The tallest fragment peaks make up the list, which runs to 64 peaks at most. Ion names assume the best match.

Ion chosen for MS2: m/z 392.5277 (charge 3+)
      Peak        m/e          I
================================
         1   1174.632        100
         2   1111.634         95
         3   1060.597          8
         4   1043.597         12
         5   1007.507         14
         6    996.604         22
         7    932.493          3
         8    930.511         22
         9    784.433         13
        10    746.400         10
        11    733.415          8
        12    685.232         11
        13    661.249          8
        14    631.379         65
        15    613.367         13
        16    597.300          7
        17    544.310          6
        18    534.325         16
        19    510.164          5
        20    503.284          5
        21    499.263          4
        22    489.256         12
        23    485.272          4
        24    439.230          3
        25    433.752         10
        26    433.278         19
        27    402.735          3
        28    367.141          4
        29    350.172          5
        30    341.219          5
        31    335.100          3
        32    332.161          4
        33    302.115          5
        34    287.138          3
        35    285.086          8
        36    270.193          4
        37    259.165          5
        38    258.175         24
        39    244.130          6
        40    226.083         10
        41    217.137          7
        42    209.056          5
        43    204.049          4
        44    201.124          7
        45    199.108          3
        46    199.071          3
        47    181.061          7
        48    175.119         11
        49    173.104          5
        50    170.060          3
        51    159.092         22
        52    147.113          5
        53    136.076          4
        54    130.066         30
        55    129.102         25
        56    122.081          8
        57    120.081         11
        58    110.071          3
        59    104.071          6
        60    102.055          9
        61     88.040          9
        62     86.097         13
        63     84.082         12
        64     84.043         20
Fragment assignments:
- immonium K-NH3, 84.082
- immonium D, 88.040
- a1, 102.055
- y1-H2O, 129.102
- y1, 147.113
- immonium W, 159.092
- b2-H2O, 226.083
- y4, 433.278
- int PTGTK, 485.272
- y5, 534.325
- y6-H2O, 613.367
- y6, 631.379
- y7, 746.400
- y8, 932.493
Putative IDs:
* ENWDPTGTKK (0.99)
Calculated monoisotopic mass: 1174.5619 Da
Mass error: -0.5 ppm
Intensity explained: 27%
Order not fixed by the main ion series: E1-N2, G7-K9

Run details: This one is from Homo sapiens. Recorded for this sample: extract: MHC class I immunoprecipitated peptides. These are peptides measured without any protease digest. Spectra from orbitrap.